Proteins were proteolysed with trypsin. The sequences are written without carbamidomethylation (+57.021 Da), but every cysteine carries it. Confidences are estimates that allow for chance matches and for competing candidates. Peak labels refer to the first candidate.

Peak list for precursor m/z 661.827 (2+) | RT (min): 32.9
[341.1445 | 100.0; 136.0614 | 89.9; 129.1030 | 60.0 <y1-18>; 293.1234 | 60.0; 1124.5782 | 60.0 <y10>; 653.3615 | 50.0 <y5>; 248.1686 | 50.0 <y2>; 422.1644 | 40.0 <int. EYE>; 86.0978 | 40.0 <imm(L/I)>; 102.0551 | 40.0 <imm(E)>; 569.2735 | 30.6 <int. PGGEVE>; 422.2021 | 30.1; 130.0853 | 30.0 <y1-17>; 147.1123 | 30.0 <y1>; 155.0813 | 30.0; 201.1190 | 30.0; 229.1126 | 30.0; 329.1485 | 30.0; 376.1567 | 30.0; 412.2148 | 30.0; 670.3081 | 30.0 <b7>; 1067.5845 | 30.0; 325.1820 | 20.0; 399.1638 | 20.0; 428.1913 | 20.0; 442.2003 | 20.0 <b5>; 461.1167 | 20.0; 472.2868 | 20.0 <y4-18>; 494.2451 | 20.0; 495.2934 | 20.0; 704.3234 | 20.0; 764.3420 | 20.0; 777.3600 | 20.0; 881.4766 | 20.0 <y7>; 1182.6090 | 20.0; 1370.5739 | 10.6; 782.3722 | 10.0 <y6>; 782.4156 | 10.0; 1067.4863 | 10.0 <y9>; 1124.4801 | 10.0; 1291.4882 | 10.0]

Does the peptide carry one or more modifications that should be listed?
None.

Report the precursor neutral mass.
Neutral mass = 2 × (m/z − 1.00728) = 1321.639 Da.

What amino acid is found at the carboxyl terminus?
It is lysine (K).

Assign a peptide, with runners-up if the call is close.
1) TPGGEVEYEITK (very strong)

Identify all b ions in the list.
b5 and b7.

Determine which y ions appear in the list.
y1, y2, y5, y6, y7, y9 and y10.

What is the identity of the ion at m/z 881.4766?
m/z 881.4766 is labelled y7, which refers to the last 7 residues (VEYEITK), charge 1+.